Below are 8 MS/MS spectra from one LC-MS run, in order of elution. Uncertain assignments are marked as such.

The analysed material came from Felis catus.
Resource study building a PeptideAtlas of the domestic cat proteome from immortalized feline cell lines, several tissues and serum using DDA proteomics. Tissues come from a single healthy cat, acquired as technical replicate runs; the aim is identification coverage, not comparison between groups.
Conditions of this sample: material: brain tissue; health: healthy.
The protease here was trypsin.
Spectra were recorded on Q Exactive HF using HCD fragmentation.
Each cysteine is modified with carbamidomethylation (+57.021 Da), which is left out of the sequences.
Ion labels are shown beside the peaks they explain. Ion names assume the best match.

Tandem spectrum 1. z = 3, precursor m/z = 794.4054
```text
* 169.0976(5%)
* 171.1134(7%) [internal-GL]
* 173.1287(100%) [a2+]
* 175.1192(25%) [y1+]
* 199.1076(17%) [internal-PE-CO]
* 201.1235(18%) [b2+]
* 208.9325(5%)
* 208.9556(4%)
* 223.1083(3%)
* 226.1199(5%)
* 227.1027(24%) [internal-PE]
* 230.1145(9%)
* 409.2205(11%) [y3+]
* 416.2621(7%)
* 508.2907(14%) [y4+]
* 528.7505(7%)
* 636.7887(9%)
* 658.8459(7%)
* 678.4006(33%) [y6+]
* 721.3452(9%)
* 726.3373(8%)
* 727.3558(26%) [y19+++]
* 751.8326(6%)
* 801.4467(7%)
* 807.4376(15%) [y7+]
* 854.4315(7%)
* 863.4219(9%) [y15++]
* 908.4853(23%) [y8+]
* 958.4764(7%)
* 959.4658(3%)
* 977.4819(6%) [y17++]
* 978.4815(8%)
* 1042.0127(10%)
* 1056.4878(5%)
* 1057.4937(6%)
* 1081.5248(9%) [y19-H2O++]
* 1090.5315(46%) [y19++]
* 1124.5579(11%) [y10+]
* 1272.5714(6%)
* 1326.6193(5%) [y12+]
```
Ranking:
1. SLPELDRDKSDSETEGLVFSR via the M+1 peak (prob. 0.99)

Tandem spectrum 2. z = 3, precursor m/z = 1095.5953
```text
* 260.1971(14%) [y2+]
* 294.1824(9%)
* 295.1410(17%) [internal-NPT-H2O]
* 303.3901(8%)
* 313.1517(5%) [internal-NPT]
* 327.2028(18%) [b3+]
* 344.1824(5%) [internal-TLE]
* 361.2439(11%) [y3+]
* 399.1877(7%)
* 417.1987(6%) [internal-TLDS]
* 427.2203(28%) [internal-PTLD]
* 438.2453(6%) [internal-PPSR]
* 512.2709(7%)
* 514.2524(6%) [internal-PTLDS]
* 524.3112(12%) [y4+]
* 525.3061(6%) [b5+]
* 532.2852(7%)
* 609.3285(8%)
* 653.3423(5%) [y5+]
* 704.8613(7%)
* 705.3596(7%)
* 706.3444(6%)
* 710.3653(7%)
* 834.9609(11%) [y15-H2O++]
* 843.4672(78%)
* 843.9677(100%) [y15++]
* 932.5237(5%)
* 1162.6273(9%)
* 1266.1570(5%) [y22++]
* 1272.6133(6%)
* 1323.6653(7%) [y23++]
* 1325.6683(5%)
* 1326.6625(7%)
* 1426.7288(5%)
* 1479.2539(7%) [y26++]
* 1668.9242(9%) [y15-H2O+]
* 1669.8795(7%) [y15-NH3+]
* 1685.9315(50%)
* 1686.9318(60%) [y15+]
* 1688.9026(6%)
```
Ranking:
1. IVNPTLDSLTLEWDPPSRPN(+0.98)GILTEYTLK via the M+1 peak (prob. 0.85)

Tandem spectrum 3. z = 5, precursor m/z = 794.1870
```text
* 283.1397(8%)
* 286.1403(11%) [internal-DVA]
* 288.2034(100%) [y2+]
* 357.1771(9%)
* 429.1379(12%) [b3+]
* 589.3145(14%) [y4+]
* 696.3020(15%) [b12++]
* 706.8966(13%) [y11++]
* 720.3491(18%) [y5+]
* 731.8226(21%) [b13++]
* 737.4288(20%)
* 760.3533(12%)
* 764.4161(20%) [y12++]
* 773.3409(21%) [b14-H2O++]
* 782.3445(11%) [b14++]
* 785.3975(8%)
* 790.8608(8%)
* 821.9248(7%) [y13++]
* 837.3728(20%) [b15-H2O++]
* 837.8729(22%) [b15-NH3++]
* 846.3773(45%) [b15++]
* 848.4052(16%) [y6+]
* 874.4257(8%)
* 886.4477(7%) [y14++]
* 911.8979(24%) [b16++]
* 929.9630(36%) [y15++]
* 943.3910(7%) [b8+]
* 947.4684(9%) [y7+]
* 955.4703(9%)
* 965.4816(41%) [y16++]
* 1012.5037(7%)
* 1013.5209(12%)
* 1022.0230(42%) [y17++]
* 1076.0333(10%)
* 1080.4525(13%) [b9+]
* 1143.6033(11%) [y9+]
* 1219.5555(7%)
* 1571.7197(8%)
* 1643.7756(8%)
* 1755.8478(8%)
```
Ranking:
1. MHCSGLAWHPDVATQMVLASEDDRLPVVQMWDLR via the M+3 peak (prob. 0.99)

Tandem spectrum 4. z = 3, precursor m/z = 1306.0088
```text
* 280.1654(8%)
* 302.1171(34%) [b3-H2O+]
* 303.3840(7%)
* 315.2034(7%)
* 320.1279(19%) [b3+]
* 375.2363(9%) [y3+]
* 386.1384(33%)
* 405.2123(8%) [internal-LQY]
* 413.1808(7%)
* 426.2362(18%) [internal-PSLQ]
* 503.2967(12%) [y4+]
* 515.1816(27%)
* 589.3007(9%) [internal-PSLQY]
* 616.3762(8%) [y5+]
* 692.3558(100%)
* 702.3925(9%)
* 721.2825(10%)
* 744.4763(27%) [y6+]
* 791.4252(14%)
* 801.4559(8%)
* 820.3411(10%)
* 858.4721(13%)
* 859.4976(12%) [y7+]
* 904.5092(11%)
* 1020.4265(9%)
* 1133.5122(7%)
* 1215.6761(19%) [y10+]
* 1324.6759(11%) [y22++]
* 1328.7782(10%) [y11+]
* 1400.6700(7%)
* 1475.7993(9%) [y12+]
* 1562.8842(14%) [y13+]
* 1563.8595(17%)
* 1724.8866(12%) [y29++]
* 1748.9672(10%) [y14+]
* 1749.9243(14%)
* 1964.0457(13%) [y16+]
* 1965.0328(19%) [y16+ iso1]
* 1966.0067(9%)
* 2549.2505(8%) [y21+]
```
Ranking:
1. TSMFPSLQYLVVNDN(+0.98)QISQWSFINELDKLQSLR via the M+1 peak (prob. 0.35)
2. TSMFPSLQYLVVN(+0.98)DNQISQWSFINELDKLQSLR via the M+1 peak (prob. 0.35)
3. TSMFPSLQYLVVNDNQ(+0.98)ISQWSFINELDKLQSLR via the M+1 peak (prob. 0.05)
4. TSMFPSLQYLVVNDNQISQ(+0.98)WSFINELDKLQSLR via the M+1 peak (prob. 0.05)

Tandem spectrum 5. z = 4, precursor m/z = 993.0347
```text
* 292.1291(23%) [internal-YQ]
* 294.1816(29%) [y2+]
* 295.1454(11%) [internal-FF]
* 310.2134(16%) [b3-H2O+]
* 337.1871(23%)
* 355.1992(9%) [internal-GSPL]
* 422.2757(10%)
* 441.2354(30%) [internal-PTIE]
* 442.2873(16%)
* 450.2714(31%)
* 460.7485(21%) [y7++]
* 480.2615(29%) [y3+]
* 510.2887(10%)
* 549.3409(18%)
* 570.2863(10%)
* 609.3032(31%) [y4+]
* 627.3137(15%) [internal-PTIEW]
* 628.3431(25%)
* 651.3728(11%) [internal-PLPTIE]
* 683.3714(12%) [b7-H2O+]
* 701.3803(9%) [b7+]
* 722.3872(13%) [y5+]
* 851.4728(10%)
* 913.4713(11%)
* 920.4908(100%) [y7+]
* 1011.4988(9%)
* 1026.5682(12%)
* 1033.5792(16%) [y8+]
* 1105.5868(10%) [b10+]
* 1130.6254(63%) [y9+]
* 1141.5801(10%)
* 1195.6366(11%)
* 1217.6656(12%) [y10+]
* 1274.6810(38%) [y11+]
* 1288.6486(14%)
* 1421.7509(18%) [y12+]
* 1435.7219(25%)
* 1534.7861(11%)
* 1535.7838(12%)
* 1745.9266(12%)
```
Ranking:
1. ILTSANTLYQVIANRPALLDCAFFGSPLPTIEWFK via the M+2 peak (prob. 0.80)
2. ILTSANTLYQVIAN(+0.98)RPALLDCAFFGSPLPTIEWFK via the M+1 peak (prob. 0.10)
The extra dalton could be deamidation or an isotope peak.

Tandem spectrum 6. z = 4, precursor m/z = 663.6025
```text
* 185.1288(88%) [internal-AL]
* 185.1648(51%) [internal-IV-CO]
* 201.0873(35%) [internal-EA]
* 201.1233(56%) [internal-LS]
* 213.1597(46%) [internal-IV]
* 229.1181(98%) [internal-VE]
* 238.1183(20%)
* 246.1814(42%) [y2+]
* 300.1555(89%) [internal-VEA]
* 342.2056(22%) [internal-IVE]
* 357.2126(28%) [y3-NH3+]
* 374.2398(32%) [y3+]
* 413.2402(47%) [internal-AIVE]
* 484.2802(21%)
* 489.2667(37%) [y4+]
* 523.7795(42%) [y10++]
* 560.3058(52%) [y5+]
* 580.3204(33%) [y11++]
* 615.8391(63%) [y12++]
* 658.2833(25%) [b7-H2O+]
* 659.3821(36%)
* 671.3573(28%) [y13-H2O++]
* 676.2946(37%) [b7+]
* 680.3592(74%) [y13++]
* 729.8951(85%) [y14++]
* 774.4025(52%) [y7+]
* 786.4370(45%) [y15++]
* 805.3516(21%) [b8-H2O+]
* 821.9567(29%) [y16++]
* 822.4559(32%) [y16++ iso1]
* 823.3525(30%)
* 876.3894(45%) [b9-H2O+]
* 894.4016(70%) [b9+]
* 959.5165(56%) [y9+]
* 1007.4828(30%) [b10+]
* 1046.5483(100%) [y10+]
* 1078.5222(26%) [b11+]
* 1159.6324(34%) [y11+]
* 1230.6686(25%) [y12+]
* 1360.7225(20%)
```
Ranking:
1. GPGTSFEFALAIVEALSGKDVADQVK via the M+2 peak (prob. 0.99)

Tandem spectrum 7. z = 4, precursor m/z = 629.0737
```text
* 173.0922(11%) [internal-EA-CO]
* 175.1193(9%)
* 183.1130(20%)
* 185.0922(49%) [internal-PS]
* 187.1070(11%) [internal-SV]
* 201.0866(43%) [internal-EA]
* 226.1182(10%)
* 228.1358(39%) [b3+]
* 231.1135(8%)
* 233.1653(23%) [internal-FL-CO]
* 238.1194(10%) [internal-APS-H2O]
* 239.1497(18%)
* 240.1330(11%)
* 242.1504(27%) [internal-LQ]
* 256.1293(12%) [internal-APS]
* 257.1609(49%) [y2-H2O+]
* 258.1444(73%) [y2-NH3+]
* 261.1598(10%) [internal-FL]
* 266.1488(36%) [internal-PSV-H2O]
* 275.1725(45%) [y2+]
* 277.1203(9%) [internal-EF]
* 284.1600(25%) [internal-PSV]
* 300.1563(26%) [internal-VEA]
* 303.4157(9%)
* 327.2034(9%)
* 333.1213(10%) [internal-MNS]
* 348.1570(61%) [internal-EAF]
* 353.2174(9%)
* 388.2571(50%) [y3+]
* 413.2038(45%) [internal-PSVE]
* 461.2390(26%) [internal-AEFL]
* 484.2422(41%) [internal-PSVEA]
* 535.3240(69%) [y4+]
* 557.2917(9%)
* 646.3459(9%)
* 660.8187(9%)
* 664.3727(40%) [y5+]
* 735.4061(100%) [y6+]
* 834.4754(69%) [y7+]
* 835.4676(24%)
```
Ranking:
1. GVAPSVEAFDKLMNSMVAEFLQK via the M+2 peak (prob. 0.75)
2. GVAPSVEAFDKLMN(+0.98)SMVAEFLQK via the M+1 peak (prob. 0.10)
The extra dalton could be deamidation or an isotope peak.

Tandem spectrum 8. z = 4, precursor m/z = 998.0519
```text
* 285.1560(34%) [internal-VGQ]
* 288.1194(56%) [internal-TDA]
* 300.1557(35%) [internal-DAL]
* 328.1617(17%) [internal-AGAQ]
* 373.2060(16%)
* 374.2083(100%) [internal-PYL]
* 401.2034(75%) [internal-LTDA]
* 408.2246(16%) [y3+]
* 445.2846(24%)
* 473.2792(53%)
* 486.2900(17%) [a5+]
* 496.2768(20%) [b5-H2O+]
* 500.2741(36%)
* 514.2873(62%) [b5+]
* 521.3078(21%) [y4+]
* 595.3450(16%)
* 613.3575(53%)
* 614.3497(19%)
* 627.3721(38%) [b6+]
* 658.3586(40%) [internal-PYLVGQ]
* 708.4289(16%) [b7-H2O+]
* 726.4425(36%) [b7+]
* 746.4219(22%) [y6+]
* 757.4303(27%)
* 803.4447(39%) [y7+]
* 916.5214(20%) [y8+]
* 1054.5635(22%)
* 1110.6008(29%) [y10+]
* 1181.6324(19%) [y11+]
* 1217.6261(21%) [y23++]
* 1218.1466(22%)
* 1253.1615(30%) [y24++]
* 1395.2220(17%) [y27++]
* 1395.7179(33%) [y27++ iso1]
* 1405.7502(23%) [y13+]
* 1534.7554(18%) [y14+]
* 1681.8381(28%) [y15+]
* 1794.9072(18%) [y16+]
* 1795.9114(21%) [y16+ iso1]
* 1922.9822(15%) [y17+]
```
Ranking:
1. ILTDALVPYLVGQVAAGAQALQLFESHAGHLGPQLFNK via the M+2 peak (prob. 0.85)